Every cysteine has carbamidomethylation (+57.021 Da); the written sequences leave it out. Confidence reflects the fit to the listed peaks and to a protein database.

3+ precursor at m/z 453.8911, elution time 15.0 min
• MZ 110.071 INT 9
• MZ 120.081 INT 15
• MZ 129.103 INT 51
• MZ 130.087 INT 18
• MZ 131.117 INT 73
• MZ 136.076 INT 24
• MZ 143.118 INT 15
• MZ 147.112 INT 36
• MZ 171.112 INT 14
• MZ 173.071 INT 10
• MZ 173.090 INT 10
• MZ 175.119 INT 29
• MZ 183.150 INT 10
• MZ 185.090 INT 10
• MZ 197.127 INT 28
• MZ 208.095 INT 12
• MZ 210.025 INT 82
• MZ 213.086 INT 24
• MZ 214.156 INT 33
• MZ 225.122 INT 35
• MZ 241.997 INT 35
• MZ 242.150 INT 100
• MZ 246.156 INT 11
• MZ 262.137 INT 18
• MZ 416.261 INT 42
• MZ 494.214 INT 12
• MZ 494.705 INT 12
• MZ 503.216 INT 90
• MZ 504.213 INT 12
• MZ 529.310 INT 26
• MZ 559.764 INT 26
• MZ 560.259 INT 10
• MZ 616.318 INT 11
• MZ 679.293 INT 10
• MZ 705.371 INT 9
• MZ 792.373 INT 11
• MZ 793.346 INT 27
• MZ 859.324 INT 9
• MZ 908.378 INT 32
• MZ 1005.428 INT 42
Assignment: LQLPDNCEKDK (0.99)
Mods: only the fixed ones; Formula: C56H94N16O21S; Bonds covered: 6 of 10; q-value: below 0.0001; Measured neutral mass: 1358.651 Da
Explained peaks:
y1: 147.112
y2: 262.137
y6: 793.346
y7: 908.378
y8: 1005.428
y8²⁺: 503.216
y9²⁺: 559.764
b2: 242.150
y1-H2O: 129.103
y1-NH3: 130.087
y8-H2O²⁺: 494.214
y8-NH3²⁺: 494.705
b2-NH3: 225.122
a2: 214.156
internal PD-CO: 185.090
internal PD: 213.086

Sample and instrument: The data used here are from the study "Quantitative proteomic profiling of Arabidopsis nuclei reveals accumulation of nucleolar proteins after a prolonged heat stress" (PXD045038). Source species: Arabidopsis thaliana. Sample conditions: strain: Col-0; material: seedling nuclei; time: 15-day-old seedlings; medium: MS medium with 1% sucrose; extract: nuclear protein extract. The digest was prepared with trypsin. Instrument: Q Exactive Plus.